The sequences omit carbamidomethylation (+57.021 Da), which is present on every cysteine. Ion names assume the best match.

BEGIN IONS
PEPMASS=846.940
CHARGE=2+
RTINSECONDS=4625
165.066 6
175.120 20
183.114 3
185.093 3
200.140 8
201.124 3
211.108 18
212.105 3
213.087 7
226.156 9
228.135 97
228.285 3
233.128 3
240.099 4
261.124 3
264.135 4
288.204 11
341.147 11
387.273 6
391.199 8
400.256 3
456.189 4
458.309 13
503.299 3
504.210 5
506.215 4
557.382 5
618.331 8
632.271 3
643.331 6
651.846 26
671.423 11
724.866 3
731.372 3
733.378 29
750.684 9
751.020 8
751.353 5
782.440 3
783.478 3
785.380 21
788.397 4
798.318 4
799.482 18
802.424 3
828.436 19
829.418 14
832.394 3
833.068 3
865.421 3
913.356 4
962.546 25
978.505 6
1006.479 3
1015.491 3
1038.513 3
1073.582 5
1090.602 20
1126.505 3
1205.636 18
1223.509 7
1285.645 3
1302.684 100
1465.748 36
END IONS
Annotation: 175.120 = y1 +R | 288.204 = y2 +L | 387.273 = y3 +V | 458.309 = y4 +A | 557.382 = y5 +V | 671.423 = y6 +N | 799.482 = y7 +Q | 962.546 = y8 +Y | 1090.602 = y9 +Q | 1205.636 = y10 +D | 1302.684 = y11 +P | 651.846 = y11²⁺ | 1465.748 = y12 +Y | 733.378 = y12²⁺ | 228.135 = b2 +VQ | 391.199 = b3 +Y | 1073.582 = y9-NH3 | 643.331 = y11-NH3²⁺ | 724.866 = y12-NH3²⁺ | 788.397 = y13-H2O²⁺ | 211.108 = b2-NH3 | 200.140 = a2 | 185.093 = int PD-CO | 213.087 = int PD | 233.128 = int YP-CO | 261.124 = int YP | 341.147 = int PDQ | 504.210 = int QYPD | 632.271 = int PDQYQ
Candidates, best first:
1) VQYPDQYQNVAVLR	99%
Mods: none
Formula: C76H117N21O23
Calculated mass: 1691.8631 Da
Matched intensity: 74%
Backbone bonds with an ion: 12 of 13
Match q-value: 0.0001
Neutral mass: 1691.865 Da
Order taken from the database: V1-Q2

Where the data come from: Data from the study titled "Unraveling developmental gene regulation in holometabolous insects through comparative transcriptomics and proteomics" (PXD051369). Sample source (organism): Bombyx mori. Recorded for this sample: material: whole animal; time: pupa, day 3 post-pupation; stage: pupa. The digestion used trypsin. Acquisition details: instrument Orbitrap Exploris 480, fragmentation HCD.